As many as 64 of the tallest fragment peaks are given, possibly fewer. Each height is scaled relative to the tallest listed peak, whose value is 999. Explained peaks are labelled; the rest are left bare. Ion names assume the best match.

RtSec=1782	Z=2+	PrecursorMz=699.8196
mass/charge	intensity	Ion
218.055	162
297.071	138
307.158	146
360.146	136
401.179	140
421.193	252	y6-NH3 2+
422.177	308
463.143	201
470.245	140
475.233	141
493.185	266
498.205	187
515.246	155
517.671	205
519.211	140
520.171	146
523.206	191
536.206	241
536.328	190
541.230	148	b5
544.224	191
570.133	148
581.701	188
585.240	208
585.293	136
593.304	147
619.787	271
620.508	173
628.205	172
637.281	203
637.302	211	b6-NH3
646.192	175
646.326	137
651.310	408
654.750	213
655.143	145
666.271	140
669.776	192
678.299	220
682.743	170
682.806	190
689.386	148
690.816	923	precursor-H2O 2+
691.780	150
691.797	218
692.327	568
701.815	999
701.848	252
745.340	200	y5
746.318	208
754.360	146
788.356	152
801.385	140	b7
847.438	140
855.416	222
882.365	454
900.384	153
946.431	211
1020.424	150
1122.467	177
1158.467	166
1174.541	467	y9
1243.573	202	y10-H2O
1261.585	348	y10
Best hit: HSTQSLFEYMR, probability 99%
PTMs: none | Formula: C61H91N17O19S | Bonds covered: 5 of 10 | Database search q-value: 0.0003 | Order not shown by the fragments: T3-S5, E8-R11

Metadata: Conditions of this sample: organism: Macaca fascicularis; material: sperm. The peptides come from proteins digested with trypsin. Instrument = timsTOF Pro.